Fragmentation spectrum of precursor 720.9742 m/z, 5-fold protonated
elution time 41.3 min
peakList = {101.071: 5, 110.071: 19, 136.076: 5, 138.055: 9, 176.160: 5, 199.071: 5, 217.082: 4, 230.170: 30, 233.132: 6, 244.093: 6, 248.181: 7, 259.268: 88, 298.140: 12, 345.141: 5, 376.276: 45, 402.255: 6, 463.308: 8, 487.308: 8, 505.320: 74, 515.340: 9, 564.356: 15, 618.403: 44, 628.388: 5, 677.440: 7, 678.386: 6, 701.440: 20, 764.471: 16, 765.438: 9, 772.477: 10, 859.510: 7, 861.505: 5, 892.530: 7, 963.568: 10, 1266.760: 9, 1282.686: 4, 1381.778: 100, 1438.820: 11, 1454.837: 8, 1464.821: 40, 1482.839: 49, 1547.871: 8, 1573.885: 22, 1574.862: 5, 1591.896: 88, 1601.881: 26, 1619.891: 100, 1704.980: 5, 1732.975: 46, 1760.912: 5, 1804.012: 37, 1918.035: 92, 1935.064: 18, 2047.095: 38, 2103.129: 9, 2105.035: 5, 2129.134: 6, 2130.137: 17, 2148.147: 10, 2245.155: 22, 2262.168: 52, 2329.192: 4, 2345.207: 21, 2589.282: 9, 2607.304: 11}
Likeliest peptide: (+229.16)-TAIHK(+229.16)QEDTHLADQTDTQDASAM(+15.99)IEK(+229.16) (prob. 99%)
Molecular formula: C143[13C]12H253N38[15N]3O54S
Calculated mass: 3599.8346 Da
Intensity explained: 66%
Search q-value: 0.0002
From protein: Uncharacterized protein YrvD (yrvD, O32045)
Location: 80-105
Neutral mass: 3599.835 Da
Residues whose order the peaks leave open: T1-A2, H4-E7, D13-Q14, D16-D19, A20-A22
Explained peaks: 376.276 is y(1), 505.320 is y(2), 618.403 is y(3), 765.438 is y(4), 402.255 is b(2), 515.340 is b(3), 1266.760 is b(7), 1381.778 is b(8), 1482.839 is b(9), 1619.891 is b(10), 1732.975 is b(11), 1804.012 is b(12), 2047.095 is b(14), 2148.147 is b(15), 2607.304 is b(19), 487.308 is y(2)-H2O, 701.440 is y(4)-CH4SO, 772.477 is y(5)-CH4SO, 859.510 is y(6)-CH4SO, 1464.821 is b(9)-H2O, 1601.881 is b(10)-H2O, 2130.137 is b(15)-H2O, 2245.155 is b(16)-H2O, 2589.282 is b(19)-H2O, 1454.837 is a(9), 1591.896 is a(10), 1704.980 is a(11), 199.071 is DT-H2O internal, 217.082 is DT internal, 244.093 is DQ internal, 345.141 is DQT internal, 101.071 is Imm-Q, 110.071 is Imm-H, 230.170 is whole tag

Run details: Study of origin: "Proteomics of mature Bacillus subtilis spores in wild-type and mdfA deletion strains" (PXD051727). Source species: Bacillus subtilis PY79. The sample: strain: PY79; material: mature spores; extract: high pH reversed-phase peptide fraction; fraction: 2. The digest was prepared with trypsin. Mass spectrometer used: Orbitrap Fusion.